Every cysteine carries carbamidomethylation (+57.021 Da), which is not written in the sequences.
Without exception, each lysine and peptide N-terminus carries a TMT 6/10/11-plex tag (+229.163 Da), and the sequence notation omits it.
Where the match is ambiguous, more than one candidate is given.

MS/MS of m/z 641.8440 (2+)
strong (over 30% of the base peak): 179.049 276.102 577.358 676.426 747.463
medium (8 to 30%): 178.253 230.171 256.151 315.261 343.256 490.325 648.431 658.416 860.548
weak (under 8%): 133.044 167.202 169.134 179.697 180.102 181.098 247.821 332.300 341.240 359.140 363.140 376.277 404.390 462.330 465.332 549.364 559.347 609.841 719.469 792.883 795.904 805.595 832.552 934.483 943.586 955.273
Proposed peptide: IFSVAIM(+15.99)PC
Est. probability: 99%
PTMs: oxidation on M7
Chemical formula: C55[13C]4H96N11[15N]O15S2
Precursor error: +5.5 ppm
Bonds covered: 8 of 8
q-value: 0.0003
Precursor neutral mass: 1281.673 Da
Specificity: one end was not made by the enzyme
Residues the ladder does not order: none
Labelled peaks: [(179.049, "y1"), (276.102, "y2"), (343.256, "b1"), (490.325, "b2"), (577.358, "b3"), (676.426, "b4"), (747.463, "b5"), (860.548, "b6"), (359.140, "y3-CH4SO"), (559.347, "b3-H2O"), (658.416, "b4-H2O"), (943.586, "b7-CH4SO"), (315.261, "a1"), (462.330, "a2"), (549.364, "a3"), (648.431, "a4"), (719.469, "a5"), (832.552, "a6"), (609.841, "prec-CH4SO^2"), (133.044, "immonium C(cam)"), (230.171, "intact tag")]

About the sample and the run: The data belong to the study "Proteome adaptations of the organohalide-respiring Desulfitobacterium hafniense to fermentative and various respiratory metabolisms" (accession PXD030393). Biological source: Desulfitobacterium hafniense DCB-2. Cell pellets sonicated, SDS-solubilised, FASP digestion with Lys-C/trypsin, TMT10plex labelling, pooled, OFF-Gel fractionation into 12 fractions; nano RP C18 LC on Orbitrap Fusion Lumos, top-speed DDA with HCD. Conditions of this sample: strain: DCB-2; material: cells; extract: OFF-Gel peptide fraction; fraction: 05. Digestion of the proteins employed trypsin. The peptide ions were fragmented by HCD; the mass spectrometer was Orbitrap Fusion Lumos.